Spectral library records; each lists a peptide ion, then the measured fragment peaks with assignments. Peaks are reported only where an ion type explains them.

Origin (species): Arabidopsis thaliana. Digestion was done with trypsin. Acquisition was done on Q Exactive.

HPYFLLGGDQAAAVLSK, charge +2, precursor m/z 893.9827
* {347.230, 12} y3
* {380.179, 18} b3-H2O
* {446.300, 7} y4
* {500.257, 5} y11-NH3^2+
* {521.280, 6} internal PYFL
* {555.775, 14} b10-H2O^2+
* {564.782, 12} b10^2+
* {588.381, 4} y6
* {591.295, 26} b11-H2O^2+
* {600.299, 24} b11^2+
* {626.811, 14} b12-H2O^2+
* {635.822, 14} b12^2+
* {640.328, 4} b5-H2O
* {658.340, 6} b5
* {662.332, 7} b13-H2O^2+
* {671.339, 8} b13^2+
* {753.417, 6} b6-H2O
* {771.427, 9} b6
* {787.469, 7} y8
* {825.460, 5} y16^2+
* {884.978, 100} precursor-H2O^2+
* {959.522, 6} y10
* {982.481, 10} b9-H2O
* {1000.487, 5} b9
* {1016.542, 32} y11
* {1110.548, 6} b10-H2O
* {1129.627, 22} y12
* {1181.584, 6} b11-H2O
* {1199.592, 6} b11
* {1242.710, 15} y13
* {1252.616, 14} b12-H2O
* {1270.635, 14} b12
* {1323.655, 27} b13-H2O
* {1341.664, 25} b13
* {1389.781, 29} y14
* {1422.725, 27} b14-H2O
* {1440.731, 19} b14
* {1535.814, 14} b15-H2O
* {1552.840, 55} y15
* {1622.852, 4} b16-H2O
* {1640.864, 4} b16
* {1649.904, 16} y16
Certainty: 0.99

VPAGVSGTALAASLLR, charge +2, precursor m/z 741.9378
* {511.294, 4} b6
* {559.358, 3} y5
* {630.399, 8} y6
* {683.400, 6} y15-H2O^2+
* {692.404, 45} y15^2+
* {732.927, 5} precursor-H2O^2+
* {814.514, 13} y8
* {915.562, 7} y9
* {972.585, 27} y10
* {1041.609, 5} y11-H2O
* {1059.618, 100} y11
* {1215.707, 42} y13
* {1286.746, 51} y14
Certainty: 0.99

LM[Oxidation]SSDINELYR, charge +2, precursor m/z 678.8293
* {580.316, 3} y4
* {646.827, 11} precursor-CH4SO^2+
* {694.353, 12} y5
* {807.439, 16} y6
* {922.462, 13} y7
* {1009.496, 20} y8
* {1078.516, 10} y9-H2O
* {1096.529, 100} y9
Certainty: 0.99

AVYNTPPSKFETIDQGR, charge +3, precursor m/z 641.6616
* {547.286, 2} y9^2+
* {549.269, 2} b5
* {588.313, 5} y5
* {590.806, 3} y10^2+
* {630.323, 2} y11-H2O^2+
* {639.334, 20} y11^2+
* {678.849, 6} y12-H2O^2+
* {687.857, 100} y12^2+
* {689.359, 7} y6
* {729.373, 6} y13-H2O^2+
* {738.380, 11} y13^2+
* {786.394, 10} y14-H2O^2+
* {795.401, 6} y14^2+
* {818.404, 9} y7
* {867.925, 7} y15-H2O^2+
* {876.937, 16} y15^2+
* {965.473, 21} y8
* {1093.569, 5} y9
* {1180.600, 11} y10
* {1277.655, 36} y11
* {1374.708, 17} y12
Certainty: 0.99

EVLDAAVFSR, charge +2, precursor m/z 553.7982
* {439.214, 15} b4-H2O
* {508.285, 30} y4
* {579.326, 42} y5
* {650.364, 62} y6
* {765.391, 100} y7
* {878.477, 100} y8
Certainty: 0.99

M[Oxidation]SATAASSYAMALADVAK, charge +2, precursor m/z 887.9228
* {478.199, 7} b5
* {531.226, 6} b6-H2O
* {549.234, 4} b6
* {616.372, 14} y6
* {687.407, 11} y7
* {818.447, 16} y8
* {1052.550, 21} y10
* {1139.579, 29} y11
* {1226.615, 100} y12
* {1297.652, 94} y13
* {1368.697, 51} y14
* {1469.735, 56} y15
Certainty: 0.99